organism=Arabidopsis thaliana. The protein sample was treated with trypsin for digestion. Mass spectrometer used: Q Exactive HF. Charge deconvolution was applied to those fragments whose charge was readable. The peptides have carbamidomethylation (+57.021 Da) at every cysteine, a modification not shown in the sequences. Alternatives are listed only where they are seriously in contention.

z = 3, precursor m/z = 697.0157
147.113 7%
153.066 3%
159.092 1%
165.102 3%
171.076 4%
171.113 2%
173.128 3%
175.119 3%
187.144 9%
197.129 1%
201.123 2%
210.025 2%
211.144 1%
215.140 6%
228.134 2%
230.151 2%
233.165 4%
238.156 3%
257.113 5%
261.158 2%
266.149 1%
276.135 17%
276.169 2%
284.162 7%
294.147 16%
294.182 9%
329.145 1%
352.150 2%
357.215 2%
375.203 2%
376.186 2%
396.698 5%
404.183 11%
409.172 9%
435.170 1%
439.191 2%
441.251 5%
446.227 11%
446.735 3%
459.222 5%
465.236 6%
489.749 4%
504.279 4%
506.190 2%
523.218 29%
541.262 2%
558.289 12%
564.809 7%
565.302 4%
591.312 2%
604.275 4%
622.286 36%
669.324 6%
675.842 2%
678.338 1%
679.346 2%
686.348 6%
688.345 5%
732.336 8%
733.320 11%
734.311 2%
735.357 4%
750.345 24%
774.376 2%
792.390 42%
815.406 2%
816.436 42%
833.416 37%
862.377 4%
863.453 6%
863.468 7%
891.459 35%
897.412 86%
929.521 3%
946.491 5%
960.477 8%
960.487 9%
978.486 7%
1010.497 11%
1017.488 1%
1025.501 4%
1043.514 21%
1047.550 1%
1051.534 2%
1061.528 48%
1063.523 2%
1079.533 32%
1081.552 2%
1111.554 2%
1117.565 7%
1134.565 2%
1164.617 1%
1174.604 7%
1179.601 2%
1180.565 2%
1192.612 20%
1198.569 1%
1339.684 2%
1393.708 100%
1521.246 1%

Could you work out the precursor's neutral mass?
2088.025 Da, the result of (m/z minus 1.00728) times 3.

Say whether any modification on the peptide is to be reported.
Yes. The peptide carries the following: oxidation on M18.

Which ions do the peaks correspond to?
y1	147.113
int. TI-CO	187.144
int. TI-H2O	197.129
int. TI	215.140
int. QV	228.134
y2-CH4SO	230.151
int. IF-CO	233.165
int. IF	261.158
y2-H2O	276.135
y2	294.147
int. VND	329.145
b3	357.215
int. FQV	375.203
int. LDF	376.186
b8++	396.698
y3	409.172
b9++	446.227
y4-CH4SO	459.222
b10++	489.749
b4	504.279
y4-NH3	506.190
y4	523.218
y5-CH4SO	558.289
b5	591.312
y5-H2O	604.275
y5	622.286
y12-NH3++	669.324
b6	678.338
y6-CH4SO	686.348
y6-H2O	732.336
y6-NH3	733.320
b7	735.357
y6	750.345
b8-H2O	774.376
b8	792.390
y7-CH4SO	833.416
b9	891.459
y7	897.412
y8-CH4SO	946.491
b10-H2O	960.477
b10	978.486
y8	1010.497
y9-CH4SO	1047.550
a11	1051.534
b11-H2O	1061.528
b11	1079.533
y9	1111.554
a12	1164.617
b12-H2O	1174.604
y10-H2O	1180.565
b12	1192.612
y10	1198.569
b13	1339.684

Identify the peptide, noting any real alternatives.
KLDFSSGGVSTIFQVNDM(ox)K (prob. 0.99)

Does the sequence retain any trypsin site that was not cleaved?
1 missed, following K1.

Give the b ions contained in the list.
b3, b4, b5, b6, b7, b8, b9, b10, b11, b12 and b13.